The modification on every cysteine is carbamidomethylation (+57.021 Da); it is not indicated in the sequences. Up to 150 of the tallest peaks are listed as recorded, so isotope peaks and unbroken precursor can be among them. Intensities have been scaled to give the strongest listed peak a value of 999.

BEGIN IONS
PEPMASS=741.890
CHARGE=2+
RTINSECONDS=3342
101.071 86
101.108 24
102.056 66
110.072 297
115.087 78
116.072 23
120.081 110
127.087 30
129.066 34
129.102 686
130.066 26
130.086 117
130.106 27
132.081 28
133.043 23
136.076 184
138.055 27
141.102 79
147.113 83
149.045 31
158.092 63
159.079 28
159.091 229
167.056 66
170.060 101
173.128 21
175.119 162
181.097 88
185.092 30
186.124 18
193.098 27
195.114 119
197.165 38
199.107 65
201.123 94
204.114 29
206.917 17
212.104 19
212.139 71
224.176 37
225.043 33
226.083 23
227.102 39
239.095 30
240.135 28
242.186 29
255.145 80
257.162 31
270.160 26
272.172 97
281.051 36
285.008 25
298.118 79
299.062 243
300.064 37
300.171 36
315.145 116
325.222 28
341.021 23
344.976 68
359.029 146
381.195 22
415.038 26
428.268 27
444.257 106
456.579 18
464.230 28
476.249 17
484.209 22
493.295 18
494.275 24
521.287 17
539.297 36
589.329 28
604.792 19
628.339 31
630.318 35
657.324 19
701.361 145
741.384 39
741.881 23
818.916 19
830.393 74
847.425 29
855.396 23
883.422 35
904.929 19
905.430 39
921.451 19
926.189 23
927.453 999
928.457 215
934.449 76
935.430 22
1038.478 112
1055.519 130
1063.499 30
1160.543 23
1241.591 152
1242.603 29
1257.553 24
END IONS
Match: KLWQPEAGEATPR
Estimated confidence: firm
Runners-up: none
PTMs: none
Elemental formula: C66H103N19O20
Calculated mass: 1481.7627 Da
Intensity explained: 40%
Bond coverage: 9 of 12
From protein: PML-RARA-regulated adapter molecule 1 (PRAM1, Q96QH2)
Location: 191-203
Taxon: Homo sapiens
Neutral mass: 1481.765 Da
Residues the ladder does not order: K1-L2, G8-E9, A10-T11
Fragment ions: immonium Q (101.071); a1+ (101.108); immonium E (102.056); y1-NH3+ (158.092); immonium W (159.091); y1+ (175.119); b2-H2O+ (224.176); b2+ (242.186); y2-NH3+ (255.145); y2+ (272.172); b3+ (428.268); y4+ (444.257); y9++ (464.230); b4-NH3+ (539.297); y6+ (630.318); y7+ (701.361); y8+ (830.393); y9+ (927.453); y9+ isotope (928.457); y10-NH3+ (1038.478); y10+ (1055.519); y11+ (1241.591); y11+ isotope (1242.603)

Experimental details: The sample originates from Homo sapiens. Sample conditions: material: peripheral blood mononuclear cells; treatment: untreated control; extract: cytoplasmic proteins; method: LC-MS/MS, Q Exactive. Protein cleavage by trypsin. Fragmented using HCD.